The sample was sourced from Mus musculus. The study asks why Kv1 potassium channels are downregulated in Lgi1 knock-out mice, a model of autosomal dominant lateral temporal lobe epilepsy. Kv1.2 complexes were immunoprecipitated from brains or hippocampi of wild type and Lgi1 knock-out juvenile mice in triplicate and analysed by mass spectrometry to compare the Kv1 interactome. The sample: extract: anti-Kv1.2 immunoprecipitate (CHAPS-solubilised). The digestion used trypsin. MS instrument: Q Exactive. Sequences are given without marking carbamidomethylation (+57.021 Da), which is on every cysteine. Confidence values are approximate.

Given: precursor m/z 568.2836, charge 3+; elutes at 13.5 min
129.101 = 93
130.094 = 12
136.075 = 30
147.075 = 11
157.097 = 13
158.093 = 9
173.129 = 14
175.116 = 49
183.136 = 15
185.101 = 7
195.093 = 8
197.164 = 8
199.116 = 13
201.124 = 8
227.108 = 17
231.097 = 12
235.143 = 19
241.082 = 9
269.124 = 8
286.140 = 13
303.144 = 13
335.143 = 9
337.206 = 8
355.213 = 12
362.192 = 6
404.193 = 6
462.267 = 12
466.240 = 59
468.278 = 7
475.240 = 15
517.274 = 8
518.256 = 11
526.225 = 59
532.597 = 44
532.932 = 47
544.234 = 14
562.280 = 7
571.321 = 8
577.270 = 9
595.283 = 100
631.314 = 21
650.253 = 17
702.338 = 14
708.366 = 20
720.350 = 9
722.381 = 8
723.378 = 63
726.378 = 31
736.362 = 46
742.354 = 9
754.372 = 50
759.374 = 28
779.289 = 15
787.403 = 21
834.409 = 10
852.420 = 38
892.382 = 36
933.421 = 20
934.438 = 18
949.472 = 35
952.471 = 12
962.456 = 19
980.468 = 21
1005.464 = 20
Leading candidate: EEERPLPEKEYQR
ID confidence: near certain, 99%
Not ruled out: none in contention
PTMs: none
Calculated monoisotopic mass: 1701.8322 Da
From protein: Potassium voltage-gated channel subfamily A member 1 (Kcna1, P16388)
Location: 139-151
Observed mass: 1701.829 Da
Order taken from the database: E2-R4, P5-L6, Y11-Q12
Fragment assignments:
  136.075 imm(Y)
  158.093 y1-17
  175.116 y1
  231.097 a2
  241.082 b2-18
  362.192 y5^2
  466.240 y3
  468.278 internal-LPEK
  475.240 y7^2
  526.225 b4-18
  544.234 b4
  562.280 parent-18^3
  577.270 y4-18
  595.283 y4
  723.378 y5
  726.378 a6
  736.362 b6-18
  754.372 b6
  787.403 y12^2
  852.420 y6
  949.472 y7
  952.471 a8
  962.456 b8-18
  980.468 b8